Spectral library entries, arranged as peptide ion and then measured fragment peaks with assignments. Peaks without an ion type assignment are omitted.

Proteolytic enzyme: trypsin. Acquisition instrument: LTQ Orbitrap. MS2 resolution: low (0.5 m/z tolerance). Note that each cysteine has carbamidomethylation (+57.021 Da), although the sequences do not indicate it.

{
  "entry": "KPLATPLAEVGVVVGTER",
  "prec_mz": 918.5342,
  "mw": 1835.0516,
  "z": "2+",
  "msms": {"321.1": [6.3, "b3-H2O"], "410.2": [3.0, "b4"], "462.3": [3.1, "y4"], "493.3": [4.6, "b5-H2O"], "511.2": [12.7, "b5"], "512.3": [4.3, "b5 isotope"], "561.2": [2.7, "y5"], "660.2": [5.9, "y6"], "661.3": [1.8, "y6 isotope"], "721.4": [2.5, "b7"], "792.4": [3.0, "b8"], "793.3": [1.6, "b8 isotope"], "816.3": [9.5, "y8"], "817.5": [3.6, "y8 isotope"], "854.6": [12.1, "y17^2+"], "909.4": [60.4, "precursor-H2O^2+"], "910.2": [100.0, "precursor-NH3^2+"], "1020.3": [3.9, "b10"], "1021.5": [2.3, "b10 isotope"], "1044.4": [4.4, "y10"], "1045.4": [3.5, "y10 isotope"], "1115.5": [5.2, "y11"], "1116.5": [3.0, "y11 isotope"], "1176.4": [2.7, "b12"], "1177.4": [1.7, "b12 isotope"], "1275.5": [2.4, "b13"], "1276.6": [1.9, "b13 isotope"], "1325.6": [39.1, "y13"], "1326.6": [23.9, "y13 isotope"], "1374.7": [3.8, "b14"], "1375.5": [1.6, "b14 isotope"], "1426.5": [8.5, "y14"], "1427.5": [6.0, "y14 isotope"], "1497.6": [8.4, "y15"], "1498.6": [6.0, "y15 isotope"], "1610.6": [4.0, "y16"], "1611.6": [2.8, "y16 isotope"]}
}
Certainty: 99%

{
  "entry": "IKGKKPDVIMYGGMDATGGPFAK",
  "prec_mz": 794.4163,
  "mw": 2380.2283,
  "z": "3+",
  "msms": {"462.2": [13.3, "y4"], "519.3": [18.3, "y5"], "555.7": [37.6, "b10^2+"], "576.2": [41.2, "y6"], "577.2": [11.5, "y6 isotope"], "636.4": [11.4, "y13^2+"], "637.3": [57.1, "b11^2+"], "665.7": [50.2, "b12^2+"], "677.3": [31.9, "y7"], "678.3": [17.4, "y7 isotope"], "694.4": [37.7, "b13^2+"], "745.9": [17.4, "b22^3+"], "748.3": [29.2, "y8"], "749.3": [11.2, "y8 isotope"], "760.1": [100.0, "b14^2+"], "817.6": [65.1, "b15^2+"], "853.0": [80.2, "b16^2+"], "863.3": [43.1, "y9"], "864.3": [17.8, "y9 isotope"], "903.3": [41.0, "b17^2+"], "932.1": [55.8, "b18^2+"], "960.5": [32.4, "b19^2+"], "979.4": [17.8, "b9"], "994.3": [12.3, "y10"], "1051.2": [30.5, "y11"], "1052.1": [20.3, "y11 isotope"], "1070.7": [35.6, "y21^2+"], "1082.6": [32.0, "b21^2+"], "1108.3": [41.7, "y12"], "1109.3": [34.5, "y12 isotope"], "1118.0": [46.2, "b22^2+"], "1271.3": [31.0, "y13"], "1272.3": [15.7, "y13 isotope"]}
}
Certainty: 99%

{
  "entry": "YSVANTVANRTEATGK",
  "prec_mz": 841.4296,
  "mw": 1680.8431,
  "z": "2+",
  "msms": {"305.1": [5.0, "y3"], "358.2": [3.1, "y4-H2O"], "376.1": [10.2, "y4"], "377.2": [3.1, "y4 isotope"], "505.1": [3.2, "y5"], "606.2": [5.3, "y6"], "631.4": [9.9, "y12^2+"], "667.0": [17.6, "y13^2+"], "716.2": [6.8, "y14^2+"], "762.2": [6.0, "y7"], "789.1": [2.8, "b8-NH3"], "832.6": [100.0, "precursor-H2O^2+"], "876.4": [13.4, "y8"], "877.4": [4.7, "y8 isotope"], "929.3": [3.5, "y9-H2O"], "930.4": [7.5, "y9-NH3"], "947.3": [31.2, "y9"], "948.4": [14.4, "y9 isotope"], "1046.4": [13.3, "y10"], "1047.4": [8.4, "y10 isotope"], "1076.5": [6.1, "b10"], "1077.3": [2.9, "b10 isotope"], "1129.4": [3.3, "y11-H2O"], "1147.5": [6.0, "y11"], "1177.3": [6.1, "b11"], "1178.3": [2.8, "b11 isotope"], "1244.4": [4.7, "y12-NH3"], "1261.4": [10.3, "y12"], "1262.5": [5.3, "y12 isotope"], "1306.5": [27.6, "b12"], "1307.4": [20.1, "b12 isotope"], "1332.4": [4.6, "y13"], "1377.4": [19.2, "b13"], "1378.4": [14.4, "b13 isotope"], "1461.4": [3.1, "b14-NH3"], "1478.3": [10.5, "b14"], "1479.3": [8.9, "b14 isotope"], "1535.5": [4.3, "b15"], "1536.6": [3.8, "b15 isotope"]}
}
Certainty: 99%